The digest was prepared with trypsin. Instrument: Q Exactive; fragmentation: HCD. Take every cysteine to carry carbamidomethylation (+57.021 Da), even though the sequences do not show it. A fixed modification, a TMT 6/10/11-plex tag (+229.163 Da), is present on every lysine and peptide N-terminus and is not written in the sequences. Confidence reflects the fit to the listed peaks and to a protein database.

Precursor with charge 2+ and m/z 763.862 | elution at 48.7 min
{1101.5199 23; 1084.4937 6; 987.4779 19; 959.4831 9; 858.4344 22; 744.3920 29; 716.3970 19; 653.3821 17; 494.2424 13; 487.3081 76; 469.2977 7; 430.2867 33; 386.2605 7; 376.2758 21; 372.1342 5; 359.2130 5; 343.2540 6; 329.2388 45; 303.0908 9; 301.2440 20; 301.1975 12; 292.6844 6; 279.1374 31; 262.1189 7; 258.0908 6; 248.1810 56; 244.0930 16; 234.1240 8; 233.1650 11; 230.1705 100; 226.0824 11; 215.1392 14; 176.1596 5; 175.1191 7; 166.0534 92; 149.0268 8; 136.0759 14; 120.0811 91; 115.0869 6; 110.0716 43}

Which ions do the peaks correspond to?
166.0534 -> y1 +M[+15.9949] | 279.1374 -> y2 +I | 329.2388 -> b1 +V | 430.2867 -> b2 +T | 487.3081 -> b3 +G | 744.3920 -> b5 +PC | 858.4344 -> b6 +N | 987.4779 -> b7 +E | 1101.5199 -> b8 +N | 215.1392 -> y2-CH4SO | 469.2977 -> b3-H2O | 1084.4937 -> b8-NH3 | 301.2440 -> a1 | 716.3970 -> a5 | 959.4831 -> a7 | 226.0824 -> int(NE-H2O) | 234.1240 -> int(NF-CO) | 244.0930 -> int(NE) | 258.0908 -> int(PC) | 262.1189 -> int(NF) | 372.1342 -> int(PCN) | 120.0811 -> F immonium | 230.1705 -> cleaved tag

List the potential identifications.
VTGPCNENFIM[+15.9949]
Reliability: 99%

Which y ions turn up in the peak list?
y1 and y2.